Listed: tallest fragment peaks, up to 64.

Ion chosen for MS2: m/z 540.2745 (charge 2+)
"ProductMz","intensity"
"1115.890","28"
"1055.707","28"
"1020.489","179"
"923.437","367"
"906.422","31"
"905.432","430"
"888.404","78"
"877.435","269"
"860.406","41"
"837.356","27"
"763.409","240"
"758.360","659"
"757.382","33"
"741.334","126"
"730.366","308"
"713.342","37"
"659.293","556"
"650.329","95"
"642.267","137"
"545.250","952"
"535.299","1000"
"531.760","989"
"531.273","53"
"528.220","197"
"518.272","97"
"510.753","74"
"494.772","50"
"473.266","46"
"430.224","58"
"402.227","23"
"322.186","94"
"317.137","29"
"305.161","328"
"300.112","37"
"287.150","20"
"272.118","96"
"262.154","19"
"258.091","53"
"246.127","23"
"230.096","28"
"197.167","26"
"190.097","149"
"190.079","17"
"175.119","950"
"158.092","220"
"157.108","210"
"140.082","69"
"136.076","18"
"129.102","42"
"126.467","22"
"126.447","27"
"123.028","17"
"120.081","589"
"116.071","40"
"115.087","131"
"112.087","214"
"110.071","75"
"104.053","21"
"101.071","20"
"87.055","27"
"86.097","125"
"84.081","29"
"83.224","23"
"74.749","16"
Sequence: RC[Carbamidomethyl]LDNVFR
Probability correct: 99%
Monoisotopic mass: 1078.5342 Da
Precursor mass error: +0.2 ppm
Intensity explained: 86%
Bond coverage: 7 of 7
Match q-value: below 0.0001
Protein: Lccl domain-containing protein (SMACR_05177, A0A8S8ZSJ7)
Organism: Sordaria macrospora
Measured neutral mass: 1078.534 Da
Peak annotations:
- 86.097: imm(L/I)
- 87.055: imm(N)
- 112.087: imm(R-NH3)
- 120.081: imm(F)
- 157.108: y1-H2O
- 158.092: y1-NH3
- 175.119: y1
- 300.112: b2-NH3
- 305.161: y2-NH3
- 317.137: b2
- 322.186: y2
- 402.227: a3
- 430.224: b3
- 518.272: y4-NH3
- 528.220: b4-NH3
- 531.273: p-H2O++
- 531.760: p-NH3++
- 535.299: y4
- 545.250: b4
- 642.267: b5-NH3
- 650.329: y5
- 659.293: b5
- 730.366: a6
- 741.334: b6-NH3
- 758.360: b6
- 763.409: y6
- 877.435: a7
- 888.404: b7-NH3
- 905.432: b7
- 906.422: y7-NH3
- 923.437: y7

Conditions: The analysed material came from Sordaria macrospora. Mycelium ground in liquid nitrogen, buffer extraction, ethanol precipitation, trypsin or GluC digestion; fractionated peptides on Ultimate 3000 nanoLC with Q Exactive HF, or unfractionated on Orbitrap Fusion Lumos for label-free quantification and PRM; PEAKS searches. Sample conditions: strain: R19027 (wild type); genotype: wild type; genome: PRJNA391581; material: mycelium; time: 7 days; medium: BMM liquid medium; method: trypsin digestion, pH 8. The digesting enzyme was trypsin.